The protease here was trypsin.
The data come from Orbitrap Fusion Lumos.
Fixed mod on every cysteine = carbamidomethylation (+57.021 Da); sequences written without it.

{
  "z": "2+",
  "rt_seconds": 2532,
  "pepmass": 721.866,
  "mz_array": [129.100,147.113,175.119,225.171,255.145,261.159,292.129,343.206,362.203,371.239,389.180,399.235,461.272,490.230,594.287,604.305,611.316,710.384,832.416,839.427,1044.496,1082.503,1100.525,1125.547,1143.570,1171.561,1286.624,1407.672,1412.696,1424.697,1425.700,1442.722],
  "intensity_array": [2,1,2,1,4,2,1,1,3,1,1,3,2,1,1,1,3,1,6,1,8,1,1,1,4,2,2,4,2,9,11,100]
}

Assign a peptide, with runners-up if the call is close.
  RLEPDVESSSAPR (prob. 99%)

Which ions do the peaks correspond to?
175.119: y1+ | 255.145: y2-NH3+ | 343.206: y3+ | 371.239: a3+ | 399.235: b3+ | 594.287: b5-NH3+ | 604.305: y6+ | 611.316: b5+ | 710.384: b6+ | 832.416: y8+ | 839.427: b7+ | 1044.496: y10+ | 1082.503: b10-H2O+ | 1100.525: b10+ | 1143.570: a11+ | 1171.561: b11+ | 1286.624: y12+ | 1442.722: parent+

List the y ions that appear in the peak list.
y1, y3, y6, y8, y10 and y12.

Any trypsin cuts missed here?
The peptide has 1, after R1.